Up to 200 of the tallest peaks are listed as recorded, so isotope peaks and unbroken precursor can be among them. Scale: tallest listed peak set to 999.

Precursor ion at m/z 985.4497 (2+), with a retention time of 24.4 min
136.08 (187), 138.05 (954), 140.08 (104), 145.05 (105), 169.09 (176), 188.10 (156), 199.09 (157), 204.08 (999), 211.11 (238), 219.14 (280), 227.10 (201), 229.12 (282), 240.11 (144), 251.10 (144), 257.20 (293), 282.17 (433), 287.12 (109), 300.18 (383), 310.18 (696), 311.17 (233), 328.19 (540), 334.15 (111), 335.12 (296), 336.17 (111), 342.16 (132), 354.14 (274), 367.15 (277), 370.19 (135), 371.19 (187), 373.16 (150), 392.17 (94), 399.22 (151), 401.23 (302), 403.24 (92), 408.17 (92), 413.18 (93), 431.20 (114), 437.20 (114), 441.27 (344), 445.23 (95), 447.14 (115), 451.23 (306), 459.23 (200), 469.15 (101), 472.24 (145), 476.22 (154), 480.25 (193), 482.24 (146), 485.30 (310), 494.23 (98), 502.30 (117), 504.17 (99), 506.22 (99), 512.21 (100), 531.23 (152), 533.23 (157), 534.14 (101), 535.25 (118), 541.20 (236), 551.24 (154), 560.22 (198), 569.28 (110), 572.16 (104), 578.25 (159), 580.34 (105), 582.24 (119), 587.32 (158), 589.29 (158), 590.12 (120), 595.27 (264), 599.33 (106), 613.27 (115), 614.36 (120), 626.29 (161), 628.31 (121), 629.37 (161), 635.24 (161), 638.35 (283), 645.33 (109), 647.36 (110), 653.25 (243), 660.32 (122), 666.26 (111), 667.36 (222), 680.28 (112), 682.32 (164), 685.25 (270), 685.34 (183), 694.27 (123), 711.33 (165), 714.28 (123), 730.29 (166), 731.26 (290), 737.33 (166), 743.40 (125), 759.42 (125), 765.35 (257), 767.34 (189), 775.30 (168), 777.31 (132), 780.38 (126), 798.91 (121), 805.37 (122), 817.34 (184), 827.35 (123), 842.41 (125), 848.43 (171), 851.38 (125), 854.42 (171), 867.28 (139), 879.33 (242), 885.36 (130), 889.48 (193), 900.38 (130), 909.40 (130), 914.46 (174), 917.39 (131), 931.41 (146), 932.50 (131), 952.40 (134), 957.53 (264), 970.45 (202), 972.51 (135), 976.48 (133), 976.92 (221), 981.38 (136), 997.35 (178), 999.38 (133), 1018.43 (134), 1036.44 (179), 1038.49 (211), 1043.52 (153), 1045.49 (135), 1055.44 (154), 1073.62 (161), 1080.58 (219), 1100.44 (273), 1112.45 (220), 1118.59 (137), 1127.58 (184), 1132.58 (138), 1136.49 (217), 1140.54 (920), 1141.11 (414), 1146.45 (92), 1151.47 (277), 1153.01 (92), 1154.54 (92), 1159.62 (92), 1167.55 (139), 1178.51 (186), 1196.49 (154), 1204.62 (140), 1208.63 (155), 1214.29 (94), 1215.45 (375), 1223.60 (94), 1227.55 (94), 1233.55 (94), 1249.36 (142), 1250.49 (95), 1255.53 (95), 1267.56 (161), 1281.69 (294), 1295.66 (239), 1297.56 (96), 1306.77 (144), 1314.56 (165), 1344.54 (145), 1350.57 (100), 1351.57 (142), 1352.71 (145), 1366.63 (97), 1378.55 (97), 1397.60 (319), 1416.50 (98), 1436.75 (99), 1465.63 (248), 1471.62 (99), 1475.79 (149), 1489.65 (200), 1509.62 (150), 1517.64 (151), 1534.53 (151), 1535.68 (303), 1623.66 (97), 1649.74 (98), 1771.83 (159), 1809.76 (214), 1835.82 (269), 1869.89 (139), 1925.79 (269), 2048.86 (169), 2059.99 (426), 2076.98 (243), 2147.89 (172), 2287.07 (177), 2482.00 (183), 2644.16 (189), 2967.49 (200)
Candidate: [Acetyl]-VSVINTVDTSHEDM[Oxidation]IHD
Posterior probability: 0.90
Monoisotopic mass: 1968.8735 Da
Explained intensity: 14%
Bond coverage: 9 of 16
From protein: Protein SEC13 homolog (SEC13, P55735)
Position in protein: 2-18
Taxon: Homo sapiens
Order not shown by the fragments: V1-S2, N5-T6, S10-H11, E12-D13, M14-D17
Peak labels: 531.23 (y4) | 775.30 (y6) | 999.38 (y8) | 1100.44 (y9) | 1215.45 (y10) | 1314.56 (y11) | 229.12 (b2) | 328.19 (b3) | 441.27 (b4) | 981.38 (y8-18) | 1036.44 (y9-64) | 1151.47 (y10-64) | 1465.63 (y13-64) | 211.11 (b2-18) | 310.18 (b3-18) | 638.35 (b6-18) | 589.29 (b11-18(2+)) | 711.33 (b13-18(2+)) | 976.92 (precursor-17(2+))

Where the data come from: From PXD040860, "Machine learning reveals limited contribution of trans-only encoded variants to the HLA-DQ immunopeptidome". The sample comes from Homo sapiens. Recorded for this sample: run type: fraction series; strain: IHW09084; material: HLA-homozygous B lymphoblastoid cells; medium: RPMI with 15% fetal bovine serum and sodium pyruvate; extract: HLA-DQ-bound peptides (SPVL3 antibody affinity eluate); fraction: RP-HPLC fraction 22. Peptides analyzed as is, no protease digest. Tandem mass spectra were obtained on TripleTOF 5600.